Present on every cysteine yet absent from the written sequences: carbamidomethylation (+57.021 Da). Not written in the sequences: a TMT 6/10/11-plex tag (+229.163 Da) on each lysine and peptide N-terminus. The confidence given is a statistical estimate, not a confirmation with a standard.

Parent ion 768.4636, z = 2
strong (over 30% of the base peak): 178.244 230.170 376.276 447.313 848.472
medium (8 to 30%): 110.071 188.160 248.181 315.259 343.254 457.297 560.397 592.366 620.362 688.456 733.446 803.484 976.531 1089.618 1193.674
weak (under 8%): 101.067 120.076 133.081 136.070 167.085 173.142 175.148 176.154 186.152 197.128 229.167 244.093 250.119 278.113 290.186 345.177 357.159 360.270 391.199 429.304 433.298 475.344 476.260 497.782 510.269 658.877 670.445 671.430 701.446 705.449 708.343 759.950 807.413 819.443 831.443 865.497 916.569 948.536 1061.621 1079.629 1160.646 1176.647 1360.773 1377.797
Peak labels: 376.276 [y1 +K] | 447.313 [y2 +A] | 560.397 [y3 +I] | 688.456 [y4 +Q] | 803.484 [y5 +D] | 916.569 [y6 +L] | 1079.629 [y7 +Y] | 1193.674 [y8 +N] | 343.254 [b1 +L] | 457.297 [b2 +N] | 620.362 [b3 +Y] | 733.446 [b4 +L] | 848.472 [b5 +D] | 976.531 [b6 +Q] | 1089.618 [b7 +I] | 1160.646 [b8 +A] | 670.445 [y4-H2O] | 671.430 [y4-NH3] | 1061.621 [y7-H2O] | 1176.647 [y8-NH3] | 831.443 [b5-NH3] | 315.259 [a1] | 429.304 [a2] | 592.366 [a3] | 705.449 [a4] | 948.536 [a6] | 759.950 [precursor-NH3^2+] | 244.093 [internal DQ] | 250.119 [internal NY-CO] | 278.113 [internal NY] | 391.199 [internal NYL] | 230.170 [tag ion]
Ranking:
#1 LNYLDQIAK	very strong, 99%
Modified residues: only the fixed ones
Formula: C65[13C]8H120N14[15N]2O19
Calculated monoisotopic mass: 1534.9125 Da
Matched intensity: 77%
Bonds covered: 8 of 8

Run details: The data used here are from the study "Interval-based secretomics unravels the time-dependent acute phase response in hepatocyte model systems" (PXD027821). Species of origin: Homo sapiens. Secretomes dried, processed by SP3, digested with trypsin/LysC, TMT-labelled, pooled, high-pH reversed-phase fractionated into 8 fractions; nanoLC C18 50 cm, DDA on Q Exactive Plus or Orbitrap Fusion Lumos. Sample details: material: secretome (cell culture supernatant). The sample was digested using trypsin.